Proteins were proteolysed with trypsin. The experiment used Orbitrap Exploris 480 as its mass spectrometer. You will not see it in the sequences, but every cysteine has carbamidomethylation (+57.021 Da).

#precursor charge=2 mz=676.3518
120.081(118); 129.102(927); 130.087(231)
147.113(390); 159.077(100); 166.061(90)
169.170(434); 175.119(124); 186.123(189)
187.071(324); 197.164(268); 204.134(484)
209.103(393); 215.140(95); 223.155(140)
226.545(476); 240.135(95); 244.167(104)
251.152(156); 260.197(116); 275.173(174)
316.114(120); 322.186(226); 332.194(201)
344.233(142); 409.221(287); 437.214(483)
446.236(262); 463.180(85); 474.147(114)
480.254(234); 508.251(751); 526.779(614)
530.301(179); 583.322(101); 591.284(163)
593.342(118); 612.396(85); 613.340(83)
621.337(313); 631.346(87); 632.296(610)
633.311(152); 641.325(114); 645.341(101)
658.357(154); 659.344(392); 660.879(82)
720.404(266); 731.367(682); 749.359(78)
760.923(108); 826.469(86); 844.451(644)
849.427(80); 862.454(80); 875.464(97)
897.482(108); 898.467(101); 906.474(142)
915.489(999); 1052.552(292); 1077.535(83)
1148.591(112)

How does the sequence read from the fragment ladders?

For precursor m/z 676.3518 and charge 2+: neutral mass 1350.689 Da.

y series read C-terminus first; origin at water plus a proton (19.018):
y1 147.113: +128.095 = K
y2 204.134: +57.021 = G
y3 275.173: +71.039 = A
y4 332.194: +57.021 = G
y5 446.236: +114.042 = N
y? 632.296: +186.060 = maybe W, or A + D, or E + G; order not shown
y? 731.367: +99.071 = V
y? 844.451: +113.084 = L/I
y? 915.489: +71.038 = A
y? 1052.552: +137.063 = H
Between the last y ion and the whole peptide (MH+): 299.14 = maybe L/I + W; order not shown

Reading from the N-terminal end, the b series starts at a proton (1.007):
b? 187.071: +186.064 = maybe W, or A + D, or E + G; order not shown
b? 437.214: +250.143 = maybe H + L/I; order not shown
b? 508.251: +71.037 = A
b? 621.337: +113.086 = L/I
b? 720.404: +99.067 = V
b? 906.474: +186.070 = maybe W, or A + D, or E + G; order not shown
b? 1077.535: +171.061 = maybe G + N; order not shown
Final b -> MH+ less water: 256.15 = maybe K + Q; order not shown

Between the cleavages of b 187.071 and y 1052.552, by the precursor mass: 113.08 = L/I

Result: [gap 186.064]LHALV[gap 186.070]NGAGK, incomplete where a mass is shown. Each L may be isoleucine.

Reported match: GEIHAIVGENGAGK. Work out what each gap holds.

The gap of 186.064 is GE, calculated 186.064.
The gap of 186.070 is GE, calculated 186.064.
Whole peptide: calculated 1350.689 Da, measured 1350.689.

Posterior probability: 99%
Peaks accounted for:
y1-H2O+ 129.102
y1-NH3+ 130.087
y1+ 147.113
a2+ 159.077
y2-H2O+ 186.123
b2+ 187.071
y2+ 204.134
HA internal 209.103
IH-CO internal 223.155
IH internal 251.152
y3+ 275.173
IHA internal 322.186
y4+ 332.194
a4+ 409.221
b4+ 437.214
y5+ 446.236
a5+ 480.254
b5+ 508.251
y11++ 526.779
y12++ 583.322
a6+ 593.342
b6+ 621.337
y7+ 632.296
b7+ 720.404
y8+ 731.367
y9+ 844.451
y10-H2O+ 897.482
y10-NH3+ 898.467
b9+ 906.474
y10+ 915.489
y11+ 1052.552
b11+ 1077.535